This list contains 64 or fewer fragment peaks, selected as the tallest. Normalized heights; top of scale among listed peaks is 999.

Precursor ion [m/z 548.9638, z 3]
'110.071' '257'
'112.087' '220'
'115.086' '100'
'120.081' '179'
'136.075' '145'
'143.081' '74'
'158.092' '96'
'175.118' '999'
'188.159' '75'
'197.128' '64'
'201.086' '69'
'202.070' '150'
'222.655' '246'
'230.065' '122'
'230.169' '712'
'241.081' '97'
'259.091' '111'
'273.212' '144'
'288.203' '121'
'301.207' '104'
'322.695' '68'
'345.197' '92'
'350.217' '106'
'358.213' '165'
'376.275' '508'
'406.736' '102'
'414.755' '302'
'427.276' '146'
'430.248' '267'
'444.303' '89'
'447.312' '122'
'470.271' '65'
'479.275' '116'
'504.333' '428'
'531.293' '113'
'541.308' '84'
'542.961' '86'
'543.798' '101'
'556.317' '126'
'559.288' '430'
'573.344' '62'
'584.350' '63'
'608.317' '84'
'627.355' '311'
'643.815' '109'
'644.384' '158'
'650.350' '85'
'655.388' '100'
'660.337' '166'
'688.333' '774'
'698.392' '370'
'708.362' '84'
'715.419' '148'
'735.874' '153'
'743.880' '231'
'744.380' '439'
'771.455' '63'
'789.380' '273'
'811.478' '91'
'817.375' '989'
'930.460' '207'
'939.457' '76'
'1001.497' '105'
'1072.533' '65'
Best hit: (+229.16)-AEEEELAAELRR
Probability correct: 99%
Competing matches: -
Matched intensity: 69%; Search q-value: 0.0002; Protein match: Uncharacterized protein (CHLRE_11g482001v5, A0A2K3D8S7); Protein positions: 221-232; Species: Chlamydomonas reinhardtii; Precursor neutral mass: 1643.870 Da
Annotation: 175.118 = y1+, 444.303 = y3+, 222.655 = y3++, 573.344 = y4+, 644.384 = y5+, 322.695 = y5++, 715.419 = y6+, 358.213 = y6++, 414.755 = y7++, 479.275 = y8++, 543.798 = y9++, 608.317 = y10++, 301.207 = b1+, 430.248 = b2+, 559.288 = b3+, 688.333 = b4+, 817.375 = b5+, 930.460 = b6+, 1001.497 = b7+, 1072.533 = b8+, 158.092 = y1-NH3+, 427.276 = y3-NH3+, 556.317 = y4-NH3+, 627.355 = y5-NH3+, 698.392 = y6-NH3+, 811.478 = y7-NH3+, 470.271 = y8-H2O++, 273.212 = a1+, 531.293 = a3+, 660.337 = a4+, 789.380 = a5+, 542.961 = p-H2O+++, 115.086 = internal AA-CO, 143.081 = internal AA, 201.086 = internal AE, 241.081 = internal EE-H2O, 259.091 = internal EE, 112.087 = Imm-R-NH3, 230.169 = whole tag

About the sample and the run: The origin of the sample is Chlamydomonas reinhardtii. Experimental condition: method: TMT 6-plex, Q Exactive Plus. Enzyme used for proteolysis: trypsin. Peptide fragmentation: HCD.